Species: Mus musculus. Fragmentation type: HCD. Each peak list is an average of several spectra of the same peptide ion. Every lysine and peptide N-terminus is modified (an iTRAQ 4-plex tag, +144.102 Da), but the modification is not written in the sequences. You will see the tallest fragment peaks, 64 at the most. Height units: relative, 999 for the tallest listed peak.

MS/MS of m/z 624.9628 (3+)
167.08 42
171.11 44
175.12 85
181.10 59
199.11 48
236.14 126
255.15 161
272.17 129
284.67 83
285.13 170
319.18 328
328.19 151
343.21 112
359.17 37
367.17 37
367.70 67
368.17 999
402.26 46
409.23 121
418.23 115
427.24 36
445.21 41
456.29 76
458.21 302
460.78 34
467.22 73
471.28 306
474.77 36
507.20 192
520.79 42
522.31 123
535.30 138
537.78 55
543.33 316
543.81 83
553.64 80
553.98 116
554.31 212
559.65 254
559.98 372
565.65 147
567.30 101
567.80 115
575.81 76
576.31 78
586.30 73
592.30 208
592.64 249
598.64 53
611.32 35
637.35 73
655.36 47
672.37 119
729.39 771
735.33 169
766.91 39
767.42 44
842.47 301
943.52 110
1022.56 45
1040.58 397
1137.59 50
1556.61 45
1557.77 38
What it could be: {"TRS[+79.9663]PS[+79.9663]PTLGESLAPR": "98%"}
Matched intensity: 59%
Residues the ladder does not order: T1-R2, P4-S5
Annotation: 171.11 internal LG | 175.12 y1 | 181.10 internal PT-H2O | 199.11 internal PT | 236.14 b3-H3PO4++ | 255.15 y2-NH3 | 272.17 y2 | 284.67 b4-H3PO4++ | 285.13 b3++ | 343.21 y3 | 368.17 b5-H3PO4++ | 402.26 b2 | 456.29 y4 | 467.22 b7-H3PO4++ | 471.28 b3-H3PO4 | 507.20 b7-H2O++ | 520.79 y10++ | 543.33 y5 | 592.30 p-H3PO4+++ | 592.64 p-H3PO4+++ 13C | 672.37 y6 | 729.39 y7 | 735.33 b5-H3PO4 | 842.47 y8 | 943.52 y9 | 1022.56 y10-H2O | 1040.58 y10